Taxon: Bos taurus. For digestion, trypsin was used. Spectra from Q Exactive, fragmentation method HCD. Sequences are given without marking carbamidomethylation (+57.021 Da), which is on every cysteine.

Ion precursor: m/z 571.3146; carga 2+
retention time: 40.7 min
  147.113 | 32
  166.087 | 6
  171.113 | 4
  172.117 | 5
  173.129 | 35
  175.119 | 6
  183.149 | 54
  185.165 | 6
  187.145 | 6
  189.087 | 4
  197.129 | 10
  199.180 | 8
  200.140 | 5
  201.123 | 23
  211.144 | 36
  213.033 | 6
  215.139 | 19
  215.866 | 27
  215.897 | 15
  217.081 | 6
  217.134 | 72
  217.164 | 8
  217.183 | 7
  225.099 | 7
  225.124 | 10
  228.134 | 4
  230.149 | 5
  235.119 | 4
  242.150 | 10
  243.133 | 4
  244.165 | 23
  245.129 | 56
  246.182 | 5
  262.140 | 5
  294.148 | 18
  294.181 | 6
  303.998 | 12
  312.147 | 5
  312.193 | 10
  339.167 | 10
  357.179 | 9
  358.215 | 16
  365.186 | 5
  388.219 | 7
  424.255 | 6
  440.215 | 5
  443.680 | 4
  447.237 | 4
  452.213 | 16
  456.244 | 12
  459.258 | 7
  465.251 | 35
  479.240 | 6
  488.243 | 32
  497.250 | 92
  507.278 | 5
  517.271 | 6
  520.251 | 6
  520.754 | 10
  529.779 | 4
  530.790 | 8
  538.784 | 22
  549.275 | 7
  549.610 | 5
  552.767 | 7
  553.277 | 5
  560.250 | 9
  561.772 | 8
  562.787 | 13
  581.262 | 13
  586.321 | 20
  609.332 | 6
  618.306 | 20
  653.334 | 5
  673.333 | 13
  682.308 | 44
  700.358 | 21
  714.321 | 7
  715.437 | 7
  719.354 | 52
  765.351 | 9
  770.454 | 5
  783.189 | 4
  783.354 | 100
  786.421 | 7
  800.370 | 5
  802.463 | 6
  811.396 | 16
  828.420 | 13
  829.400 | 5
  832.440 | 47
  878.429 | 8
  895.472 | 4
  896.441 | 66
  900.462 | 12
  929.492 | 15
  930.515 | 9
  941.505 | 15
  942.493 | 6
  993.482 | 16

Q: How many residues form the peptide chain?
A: The peptide is 10 residues long.

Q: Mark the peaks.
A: 147.113 is y1, 246.182 is y2, 586.321 is y5, 700.358 is y6, 828.420 is y7, 941.505 is y8, 201.123 is b2, 896.441 is b8, 811.396 is y7-NH3, 424.255 is b4-H2O, 878.429 is b8-H2O, 173.129 is a2

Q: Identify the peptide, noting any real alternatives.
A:
- SLLQNPQDVK 99%

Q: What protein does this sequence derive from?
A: Zinc finger protein 318 (ZNF318, F1MJN1), residues 1922 to 1931.

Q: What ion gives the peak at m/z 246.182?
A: The peak at m/z 246.182 belongs to y2, i.e. the last 2 residues (VK), charge 1+.